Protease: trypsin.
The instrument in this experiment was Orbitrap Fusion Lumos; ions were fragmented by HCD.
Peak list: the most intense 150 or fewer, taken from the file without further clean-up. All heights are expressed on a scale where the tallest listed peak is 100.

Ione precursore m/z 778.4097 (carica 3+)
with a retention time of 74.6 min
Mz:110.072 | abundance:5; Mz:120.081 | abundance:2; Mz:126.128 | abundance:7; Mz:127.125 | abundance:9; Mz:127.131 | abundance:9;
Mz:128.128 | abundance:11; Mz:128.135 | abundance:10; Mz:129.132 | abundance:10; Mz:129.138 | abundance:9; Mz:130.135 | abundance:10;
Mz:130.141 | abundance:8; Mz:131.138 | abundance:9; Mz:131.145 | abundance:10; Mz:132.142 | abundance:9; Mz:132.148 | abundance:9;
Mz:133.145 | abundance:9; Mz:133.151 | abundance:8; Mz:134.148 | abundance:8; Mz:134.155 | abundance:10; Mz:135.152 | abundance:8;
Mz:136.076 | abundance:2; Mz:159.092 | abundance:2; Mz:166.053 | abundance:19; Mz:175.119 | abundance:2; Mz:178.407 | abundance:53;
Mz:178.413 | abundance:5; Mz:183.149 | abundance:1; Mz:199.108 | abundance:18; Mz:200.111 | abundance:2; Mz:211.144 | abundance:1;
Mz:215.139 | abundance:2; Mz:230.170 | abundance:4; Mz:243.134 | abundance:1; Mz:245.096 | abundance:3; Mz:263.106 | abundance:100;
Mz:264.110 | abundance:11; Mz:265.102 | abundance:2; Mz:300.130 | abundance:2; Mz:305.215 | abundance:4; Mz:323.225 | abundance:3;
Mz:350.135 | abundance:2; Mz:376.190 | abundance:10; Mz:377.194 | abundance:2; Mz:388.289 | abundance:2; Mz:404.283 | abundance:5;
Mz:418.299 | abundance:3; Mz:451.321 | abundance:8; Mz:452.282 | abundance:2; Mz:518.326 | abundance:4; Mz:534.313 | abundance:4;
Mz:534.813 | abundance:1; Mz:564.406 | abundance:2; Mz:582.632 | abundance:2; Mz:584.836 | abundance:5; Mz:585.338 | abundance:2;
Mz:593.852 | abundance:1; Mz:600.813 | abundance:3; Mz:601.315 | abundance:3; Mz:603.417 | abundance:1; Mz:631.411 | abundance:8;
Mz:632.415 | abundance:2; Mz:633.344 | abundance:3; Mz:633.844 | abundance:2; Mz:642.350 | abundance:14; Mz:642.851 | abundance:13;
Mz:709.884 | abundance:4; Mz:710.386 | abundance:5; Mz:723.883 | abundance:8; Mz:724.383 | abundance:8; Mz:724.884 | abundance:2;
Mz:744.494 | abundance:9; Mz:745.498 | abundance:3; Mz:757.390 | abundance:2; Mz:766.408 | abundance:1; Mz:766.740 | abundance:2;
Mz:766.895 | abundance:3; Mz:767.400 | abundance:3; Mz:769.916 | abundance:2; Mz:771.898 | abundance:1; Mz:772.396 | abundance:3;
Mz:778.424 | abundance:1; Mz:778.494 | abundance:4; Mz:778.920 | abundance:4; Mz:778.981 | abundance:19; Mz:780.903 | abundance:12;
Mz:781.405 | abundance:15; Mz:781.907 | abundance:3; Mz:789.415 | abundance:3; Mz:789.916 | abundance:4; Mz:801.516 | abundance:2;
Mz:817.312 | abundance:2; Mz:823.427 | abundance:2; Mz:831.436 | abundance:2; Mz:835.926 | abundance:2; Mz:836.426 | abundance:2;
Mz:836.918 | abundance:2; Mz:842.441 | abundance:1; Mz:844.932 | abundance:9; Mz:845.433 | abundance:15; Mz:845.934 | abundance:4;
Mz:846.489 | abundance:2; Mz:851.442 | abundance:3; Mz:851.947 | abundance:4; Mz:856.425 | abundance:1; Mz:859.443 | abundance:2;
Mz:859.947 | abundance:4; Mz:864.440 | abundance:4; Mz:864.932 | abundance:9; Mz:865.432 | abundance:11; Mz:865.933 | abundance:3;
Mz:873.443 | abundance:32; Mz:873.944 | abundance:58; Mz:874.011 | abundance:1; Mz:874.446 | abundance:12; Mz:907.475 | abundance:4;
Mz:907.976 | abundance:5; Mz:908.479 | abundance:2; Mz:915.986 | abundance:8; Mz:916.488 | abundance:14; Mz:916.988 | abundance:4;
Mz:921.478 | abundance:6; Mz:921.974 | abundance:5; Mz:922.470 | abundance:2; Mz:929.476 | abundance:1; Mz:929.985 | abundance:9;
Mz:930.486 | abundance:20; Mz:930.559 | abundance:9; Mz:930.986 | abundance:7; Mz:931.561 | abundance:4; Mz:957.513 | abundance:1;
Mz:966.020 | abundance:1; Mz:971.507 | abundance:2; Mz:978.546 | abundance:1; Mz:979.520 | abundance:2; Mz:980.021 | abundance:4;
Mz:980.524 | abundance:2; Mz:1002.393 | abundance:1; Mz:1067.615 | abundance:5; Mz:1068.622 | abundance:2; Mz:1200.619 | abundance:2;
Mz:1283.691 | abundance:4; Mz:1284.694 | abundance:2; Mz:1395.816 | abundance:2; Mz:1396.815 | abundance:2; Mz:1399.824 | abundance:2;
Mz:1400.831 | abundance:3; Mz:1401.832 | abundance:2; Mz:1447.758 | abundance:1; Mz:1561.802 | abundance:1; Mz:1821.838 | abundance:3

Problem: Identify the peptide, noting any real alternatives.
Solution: [+304.2071]-VNLIGEHTDYNQGLVLPM[+15.9949] 99%

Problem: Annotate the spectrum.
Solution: 166.053 y1, 263.106 y2, 376.190 y3, 404.283 b1, 518.326 b2, 631.411 b3, 744.494 b4, 801.516 b5, 930.559 b6, 1067.615 b7, 534.313 b7++, 584.836 b8++, 1283.691 b9, 642.350 b9++, 723.883 b10++, 780.903 b11++, 844.932 b12++, 873.443 b13++, 929.985 b14++, 979.520 b15++, 199.108 y2-CH4SO, 245.096 y2-H2O, 633.344 b9-H2O++, 771.898 b11-H2O++, 835.926 b12-H2O++, 836.426 b12-NH3++, 864.440 b13-H2O++, 864.932 b13-NH3++, 921.478 b14-NH3++, 603.417 a3, 183.149 LP-CO internal, 211.144 LP internal, 300.130 NQG internal, 110.072 immonium H, 136.076 immonium Y, 305.215 tag ion, 126.128 reporter ion, 127.125 reporter ion, 127.131 reporter ion, 128.128 reporter ion, 128.135 reporter ion, 129.132 reporter ion, 129.138 reporter ion, 130.135 reporter ion, 130.141 reporter ion, 131.138 reporter ion, 131.145 reporter ion, 132.142 reporter ion, 132.148 reporter ion, 133.145 reporter ion, 133.151 reporter ion, 134.148 reporter ion, 134.155 reporter ion, 135.152 reporter ion, 200.111 y2-CH4SO isotope, 264.110 y2 isotope, 377.194 y3 isotope, 534.813 b7++ isotope, 585.338 b8++ isotope, 632.415 b3 isotope, 633.844 b9-H2O++ isotope, 642.851 b9++ isotope, 724.383 b10++ isotope, 724.884 b10++ 2nd isotope, 745.498 b4 isotope, 781.405 b11++ isotope, 781.907 b11++ 2nd isotope, 845.433 b12++ isotope, 845.934 b12++ 2nd isotope, 865.432 b13-NH3++ isotope, 865.933 b13-NH3++ 2nd isotope, 873.944 b13++ isotope, 874.446 b13++ 2nd isotope, 921.974 b14-NH3++ isotope, 922.470 b14-NH3++ 2nd isotope, 931.561 b6 isotope, 1068.622 b7 isotope, 1284.694 b9 isotope

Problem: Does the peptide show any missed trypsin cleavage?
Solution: No missed sites.

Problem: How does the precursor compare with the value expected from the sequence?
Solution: With a calculated m/z of 778.4092, the error comes to +0.6 ppm.

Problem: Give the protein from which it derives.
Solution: Galactokinase (GALK1, P51570), residues 38 to 55.

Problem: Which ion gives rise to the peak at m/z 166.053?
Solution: The peak at m/z 166.053 is the ion y1, which here means the last residue (M), charge 1+.